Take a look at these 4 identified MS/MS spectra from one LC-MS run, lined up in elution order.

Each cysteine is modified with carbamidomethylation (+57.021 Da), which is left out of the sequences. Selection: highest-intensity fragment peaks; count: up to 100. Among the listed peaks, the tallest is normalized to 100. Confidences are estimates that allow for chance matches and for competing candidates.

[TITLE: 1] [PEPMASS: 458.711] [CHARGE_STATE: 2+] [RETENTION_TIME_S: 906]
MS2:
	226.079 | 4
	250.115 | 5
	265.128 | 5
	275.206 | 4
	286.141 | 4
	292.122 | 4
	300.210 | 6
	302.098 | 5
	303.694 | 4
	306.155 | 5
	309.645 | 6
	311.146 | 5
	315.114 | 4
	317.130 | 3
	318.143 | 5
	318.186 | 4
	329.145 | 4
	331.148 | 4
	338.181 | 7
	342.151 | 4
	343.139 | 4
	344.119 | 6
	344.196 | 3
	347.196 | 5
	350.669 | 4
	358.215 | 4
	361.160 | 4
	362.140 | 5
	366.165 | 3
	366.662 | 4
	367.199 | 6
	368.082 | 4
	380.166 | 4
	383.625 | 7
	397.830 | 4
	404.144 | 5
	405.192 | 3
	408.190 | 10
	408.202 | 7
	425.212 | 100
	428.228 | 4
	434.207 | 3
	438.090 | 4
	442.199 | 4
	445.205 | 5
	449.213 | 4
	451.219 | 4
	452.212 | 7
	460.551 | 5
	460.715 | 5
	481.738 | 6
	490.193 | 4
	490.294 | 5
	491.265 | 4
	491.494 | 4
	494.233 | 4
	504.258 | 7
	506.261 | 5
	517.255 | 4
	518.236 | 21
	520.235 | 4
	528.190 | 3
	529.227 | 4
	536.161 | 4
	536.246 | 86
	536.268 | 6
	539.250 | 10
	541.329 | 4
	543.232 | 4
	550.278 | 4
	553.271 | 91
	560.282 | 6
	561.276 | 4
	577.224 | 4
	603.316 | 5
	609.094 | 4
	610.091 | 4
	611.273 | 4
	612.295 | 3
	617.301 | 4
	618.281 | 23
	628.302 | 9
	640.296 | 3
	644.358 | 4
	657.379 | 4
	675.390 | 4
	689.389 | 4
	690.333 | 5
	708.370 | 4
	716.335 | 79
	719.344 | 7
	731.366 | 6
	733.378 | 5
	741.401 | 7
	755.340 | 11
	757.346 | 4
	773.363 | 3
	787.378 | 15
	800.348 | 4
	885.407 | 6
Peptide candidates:
1. EAYQSYR, very high
Molecular formula: C40H57N11O14
Calculated monoisotopic mass: 915.4086 Da
Intensity explained: 45%
Species: Caulobacter vibrioides
Measured neutral mass: 915.407 Da
Fragment ions: y2 = 338.181 | y3 = 425.212 | y4 = 553.271 | y5 = 716.335 | y6 = 787.378 | y3-NH3 = 408.190 | y4-NH3 = 536.246

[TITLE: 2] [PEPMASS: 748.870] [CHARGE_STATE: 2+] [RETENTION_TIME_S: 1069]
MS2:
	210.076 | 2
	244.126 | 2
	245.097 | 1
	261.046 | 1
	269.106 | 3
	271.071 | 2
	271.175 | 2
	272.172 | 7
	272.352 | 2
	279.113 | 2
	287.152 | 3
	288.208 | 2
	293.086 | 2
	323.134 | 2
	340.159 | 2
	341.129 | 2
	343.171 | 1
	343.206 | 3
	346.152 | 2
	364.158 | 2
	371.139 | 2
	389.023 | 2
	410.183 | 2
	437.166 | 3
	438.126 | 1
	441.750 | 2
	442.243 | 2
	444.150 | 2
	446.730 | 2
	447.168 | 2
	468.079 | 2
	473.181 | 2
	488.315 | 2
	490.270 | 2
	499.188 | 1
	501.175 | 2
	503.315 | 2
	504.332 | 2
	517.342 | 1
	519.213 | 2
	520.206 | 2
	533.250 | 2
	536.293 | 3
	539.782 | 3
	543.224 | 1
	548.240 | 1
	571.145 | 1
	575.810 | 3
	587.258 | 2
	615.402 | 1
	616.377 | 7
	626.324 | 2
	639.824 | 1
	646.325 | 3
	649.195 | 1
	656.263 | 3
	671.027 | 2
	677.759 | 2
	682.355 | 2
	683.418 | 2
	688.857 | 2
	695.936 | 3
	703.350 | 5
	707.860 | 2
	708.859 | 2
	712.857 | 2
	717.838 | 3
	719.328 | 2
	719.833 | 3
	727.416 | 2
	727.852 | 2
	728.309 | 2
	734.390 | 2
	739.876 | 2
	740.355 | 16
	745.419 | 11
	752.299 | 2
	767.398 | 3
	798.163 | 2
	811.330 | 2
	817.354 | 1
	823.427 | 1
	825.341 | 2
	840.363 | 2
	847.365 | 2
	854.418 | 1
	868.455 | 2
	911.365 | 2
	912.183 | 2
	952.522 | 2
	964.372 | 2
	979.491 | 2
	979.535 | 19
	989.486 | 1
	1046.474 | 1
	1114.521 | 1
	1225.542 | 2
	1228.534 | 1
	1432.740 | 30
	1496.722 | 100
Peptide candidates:
1. AM[Oxidation]GAGNPHETGAVLR, very high
Molecular formula: C61H101N21O21S
Calculated monoisotopic mass: 1495.7202 Da
Intensity explained: 46%
Species: Caulobacter vibrioides
Measured neutral mass: 1495.725 Da
Fragment ions: y2 = 288.208 | y6 = 616.377 | y7 = 745.419 | y8(2+) = 441.750 | y9 = 979.535 | y9(2+) = 490.270 | y11(2+) = 575.810 | y13(2+) = 639.824 | y2-NH3 = 271.175 | y7-H2O = 727.416 | b6-NH3 = 501.175 | b12-CH4SO = 1046.474 | parent-H2O(2+) = 739.876 | parent-NH3(2+) = 740.355 | parent = 1496.722

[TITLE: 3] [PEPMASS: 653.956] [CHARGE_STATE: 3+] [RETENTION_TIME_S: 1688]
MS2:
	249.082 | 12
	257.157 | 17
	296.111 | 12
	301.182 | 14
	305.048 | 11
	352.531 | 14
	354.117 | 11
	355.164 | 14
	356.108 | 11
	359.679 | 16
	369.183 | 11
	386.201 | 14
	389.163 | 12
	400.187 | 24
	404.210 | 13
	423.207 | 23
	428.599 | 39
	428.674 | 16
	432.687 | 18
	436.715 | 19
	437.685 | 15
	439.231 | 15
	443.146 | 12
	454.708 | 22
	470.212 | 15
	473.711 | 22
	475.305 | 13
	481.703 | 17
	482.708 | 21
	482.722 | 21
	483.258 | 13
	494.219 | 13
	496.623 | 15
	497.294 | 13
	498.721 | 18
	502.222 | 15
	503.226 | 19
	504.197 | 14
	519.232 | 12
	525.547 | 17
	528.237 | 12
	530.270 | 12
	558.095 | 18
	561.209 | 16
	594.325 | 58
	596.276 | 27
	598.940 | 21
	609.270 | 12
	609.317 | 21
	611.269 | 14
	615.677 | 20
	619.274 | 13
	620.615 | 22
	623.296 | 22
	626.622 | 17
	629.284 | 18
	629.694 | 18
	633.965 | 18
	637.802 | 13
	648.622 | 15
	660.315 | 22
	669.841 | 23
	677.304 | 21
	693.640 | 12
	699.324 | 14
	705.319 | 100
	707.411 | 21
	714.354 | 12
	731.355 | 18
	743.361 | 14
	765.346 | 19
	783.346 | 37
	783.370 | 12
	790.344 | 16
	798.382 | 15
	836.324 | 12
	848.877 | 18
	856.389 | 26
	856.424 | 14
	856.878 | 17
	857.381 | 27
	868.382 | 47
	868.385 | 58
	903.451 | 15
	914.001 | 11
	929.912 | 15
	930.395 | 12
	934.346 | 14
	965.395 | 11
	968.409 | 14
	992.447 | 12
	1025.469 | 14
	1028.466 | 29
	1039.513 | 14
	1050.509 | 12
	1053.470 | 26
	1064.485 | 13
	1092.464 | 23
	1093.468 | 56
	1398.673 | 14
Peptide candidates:
1. TM[Oxidation]FRPEEGGAYWDEQK, very high
Molecular formula: C86H122N22O29S
Calculated monoisotopic mass: 1958.8469 Da
Intensity explained: 22%
Species: Caulobacter vibrioides
Measured neutral mass: 1958.846 Da
Fragment ions: y3 = 404.210 | y4 = 519.232 | y5 = 705.319 | y6 = 868.385 | y7(2+) = 470.212 | y8(2+) = 498.721 | y9 = 1053.470 | y14(2+) = 856.389 | y15(2+) = 929.912 | b8(2+) = 482.708 | b10 = 1092.464 | y3-H2O = 386.201 | y4-NH3 = 502.222 | b6-CH4SO = 714.354 | b8-H2O(2+) = 473.711 | b11-H2O(2+) = 619.274 | a10 = 1064.485 | internal FRPE = 530.270

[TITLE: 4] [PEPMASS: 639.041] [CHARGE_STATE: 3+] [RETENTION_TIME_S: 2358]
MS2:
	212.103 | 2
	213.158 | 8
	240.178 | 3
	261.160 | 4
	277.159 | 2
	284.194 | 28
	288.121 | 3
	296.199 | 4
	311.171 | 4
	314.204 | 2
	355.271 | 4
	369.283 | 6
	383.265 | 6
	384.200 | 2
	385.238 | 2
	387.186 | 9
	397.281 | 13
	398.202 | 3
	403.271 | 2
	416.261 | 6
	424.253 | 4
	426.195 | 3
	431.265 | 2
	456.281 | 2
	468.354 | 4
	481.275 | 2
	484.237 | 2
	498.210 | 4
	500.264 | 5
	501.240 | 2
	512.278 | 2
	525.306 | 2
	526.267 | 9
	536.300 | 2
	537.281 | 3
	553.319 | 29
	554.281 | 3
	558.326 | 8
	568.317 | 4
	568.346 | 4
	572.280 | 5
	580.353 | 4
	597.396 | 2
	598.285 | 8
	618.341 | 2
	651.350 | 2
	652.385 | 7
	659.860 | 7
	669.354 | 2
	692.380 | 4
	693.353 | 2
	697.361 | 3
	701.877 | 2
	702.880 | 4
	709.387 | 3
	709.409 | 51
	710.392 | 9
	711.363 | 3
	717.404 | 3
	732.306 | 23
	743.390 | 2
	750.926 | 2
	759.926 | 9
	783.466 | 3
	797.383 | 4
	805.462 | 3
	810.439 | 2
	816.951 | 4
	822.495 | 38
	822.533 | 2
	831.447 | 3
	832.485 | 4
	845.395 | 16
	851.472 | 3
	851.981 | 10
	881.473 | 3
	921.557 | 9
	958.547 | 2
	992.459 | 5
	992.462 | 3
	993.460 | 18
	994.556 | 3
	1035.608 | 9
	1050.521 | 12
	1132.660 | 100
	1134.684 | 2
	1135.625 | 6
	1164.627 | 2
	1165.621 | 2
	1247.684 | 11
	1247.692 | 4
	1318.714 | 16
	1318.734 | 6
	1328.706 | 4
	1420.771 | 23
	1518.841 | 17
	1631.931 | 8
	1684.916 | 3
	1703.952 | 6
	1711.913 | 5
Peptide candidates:
1. IVALVTADPNVLGVHQLR, very high
Molecular formula: C86H147N25O24
Calculated monoisotopic mass: 1914.1051 Da
Intensity explained: 62%
Species: Caulobacter vibrioides
Measured neutral mass: 1914.101 Da
Fragment ions: y3 = 416.261 | y4 = 553.319 | y4(2+) = 277.159 | y5 = 652.385 | y6 = 709.409 | y7 = 822.495 | y8 = 921.557 | y9 = 1035.608 | y10 = 1132.660 | y11 = 1247.684 | y12 = 1318.714 | y12(2+) = 659.860 | y13(2+) = 710.392 | y14 = 1518.841 | y14(2+) = 759.926 | y15 = 1631.931 | y16(2+) = 851.981 | b2 = 213.158 | b3 = 284.194 | b4 = 397.281 | b6 = 597.396 | b8 = 783.466 | b10 = 994.556 | y4-NH3 = 536.300 | y6-NH3 = 692.380 | y7-NH3 = 805.462 | y10-NH3(2+) = 558.326 | y12-NH3(2+) = 651.350 | y13-NH3(2+) = 701.877 | y14-H2O(2+) = 750.926 | y16-H2O = 1684.916 | a4 = 369.283 | internal PN = 212.103 | internal TAD = 288.121 | internal PNV = 311.171 | internal VALV = 383.265 | internal VTAD = 387.186 | internal PNVL = 424.253 | internal DPNV = 426.195 | internal PNVLG = 481.275
Apparently also in the isolation window: GLLFICANPDR [z=2] - b4 = 431.265 | y4 = 501.240 | y5 = 572.280 | y6 = 732.306 | y7 = 845.395 | y8 = 992.459

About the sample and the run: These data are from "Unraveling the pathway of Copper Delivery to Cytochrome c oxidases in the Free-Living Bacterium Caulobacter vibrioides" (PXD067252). Biological source: Caulobacter vibrioides NA1000. Sample details: strain: NA1000; material: whole cells. Cleavage enzyme: trypsin. Which instrument? timsTOF Pro.